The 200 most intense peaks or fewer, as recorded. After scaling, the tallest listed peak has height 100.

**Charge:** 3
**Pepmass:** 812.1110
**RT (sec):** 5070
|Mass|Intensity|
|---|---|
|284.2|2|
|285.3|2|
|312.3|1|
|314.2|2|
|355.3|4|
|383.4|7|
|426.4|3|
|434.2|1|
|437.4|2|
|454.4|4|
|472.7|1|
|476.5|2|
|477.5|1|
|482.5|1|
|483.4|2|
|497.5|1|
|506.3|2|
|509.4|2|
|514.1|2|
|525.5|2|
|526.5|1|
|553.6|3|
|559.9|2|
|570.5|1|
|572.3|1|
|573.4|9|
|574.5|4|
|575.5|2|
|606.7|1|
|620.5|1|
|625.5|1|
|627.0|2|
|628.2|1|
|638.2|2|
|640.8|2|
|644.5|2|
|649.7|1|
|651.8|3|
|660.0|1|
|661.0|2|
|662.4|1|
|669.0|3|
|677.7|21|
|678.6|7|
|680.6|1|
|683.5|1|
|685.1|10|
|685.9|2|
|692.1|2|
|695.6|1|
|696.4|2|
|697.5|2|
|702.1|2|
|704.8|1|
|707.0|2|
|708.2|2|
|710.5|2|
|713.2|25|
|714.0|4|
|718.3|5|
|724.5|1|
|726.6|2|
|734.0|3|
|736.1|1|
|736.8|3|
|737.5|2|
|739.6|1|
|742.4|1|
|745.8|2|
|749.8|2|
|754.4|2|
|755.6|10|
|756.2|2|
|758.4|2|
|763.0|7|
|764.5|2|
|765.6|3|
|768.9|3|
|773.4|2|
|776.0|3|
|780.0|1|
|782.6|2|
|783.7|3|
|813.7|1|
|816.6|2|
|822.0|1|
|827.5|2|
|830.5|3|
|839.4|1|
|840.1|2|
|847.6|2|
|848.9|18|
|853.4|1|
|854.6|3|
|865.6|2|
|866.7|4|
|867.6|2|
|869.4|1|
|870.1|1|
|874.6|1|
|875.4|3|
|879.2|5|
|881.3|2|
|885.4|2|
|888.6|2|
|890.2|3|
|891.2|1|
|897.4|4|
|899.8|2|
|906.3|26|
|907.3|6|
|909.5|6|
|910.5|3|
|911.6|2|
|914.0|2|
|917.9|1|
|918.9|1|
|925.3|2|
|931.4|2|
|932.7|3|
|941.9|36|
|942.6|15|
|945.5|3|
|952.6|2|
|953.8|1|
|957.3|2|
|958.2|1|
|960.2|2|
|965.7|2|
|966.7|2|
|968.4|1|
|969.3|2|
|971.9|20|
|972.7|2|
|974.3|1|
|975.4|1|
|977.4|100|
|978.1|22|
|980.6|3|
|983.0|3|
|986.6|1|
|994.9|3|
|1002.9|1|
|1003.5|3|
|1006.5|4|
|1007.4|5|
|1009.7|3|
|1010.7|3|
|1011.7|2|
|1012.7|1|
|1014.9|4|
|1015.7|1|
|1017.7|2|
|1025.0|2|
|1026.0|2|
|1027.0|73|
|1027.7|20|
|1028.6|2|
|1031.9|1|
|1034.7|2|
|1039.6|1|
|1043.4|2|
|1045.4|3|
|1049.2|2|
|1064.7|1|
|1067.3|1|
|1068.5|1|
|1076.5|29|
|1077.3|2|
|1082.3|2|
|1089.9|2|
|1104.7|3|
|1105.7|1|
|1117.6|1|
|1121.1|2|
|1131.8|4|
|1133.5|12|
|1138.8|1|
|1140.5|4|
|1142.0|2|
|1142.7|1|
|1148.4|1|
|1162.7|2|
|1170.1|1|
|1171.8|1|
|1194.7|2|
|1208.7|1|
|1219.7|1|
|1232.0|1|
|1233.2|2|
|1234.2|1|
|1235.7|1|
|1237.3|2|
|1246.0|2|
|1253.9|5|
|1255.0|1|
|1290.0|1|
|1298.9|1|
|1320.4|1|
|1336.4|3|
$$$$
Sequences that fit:
- AVLVVAADDGVAPQTREHVFLAR	near certain, 99%
PTMs: none
Formula: C108H176N32O32
Mass error: -0.7 ppm
Explained intensity: 46%
Backbone bonds with an ion: 10 of 22
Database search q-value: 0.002
Termini: one end was not made by the enzyme
Residues whose order the peaks leave open: A1-V2, A7-D8, D9-V11, P13-T15, R16-V19, F20-R23
Explained peaks: y4 at 506.3 | y8 at 1027.7 | y11^2 at 677.7 | y12^2 at 713.2 | y15^2 at 848.9 | y17^2 at 941.9 | y18^2 at 977.4 | y19^2 at 1027.0 | y19^3 at 685.1 | y20^2 at 1076.5 | y21^3 at 755.6 | b3 at 284.2 | b4 at 383.4 | y16^2 or b18-H2O^2 at 906.3 | y8+i at 1028.6

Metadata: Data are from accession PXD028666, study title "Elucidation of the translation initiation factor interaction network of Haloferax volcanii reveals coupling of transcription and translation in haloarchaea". Species sampled: Haloferax volcanii. Nickel-chelating Sepharose affinity eluates dialyzed, trypsin digested, C18 desalted; nanoLC on 50 cm C18 column, Orbitrap Velos Pro, data-dependent CID or HCD MS/MS; Proteome Discoverer SEQUEST search. Sample details: material: cytoplasmic extract, nickel affinity eluate; extract: His6-tag co-affinity isolation, tryptic digest. Cleavage enzyme: trypsin. Fragmentation: CID; instrument: LTQ Orbitrap Velos. Expect fragment mass errors of up to 0.5 m/z.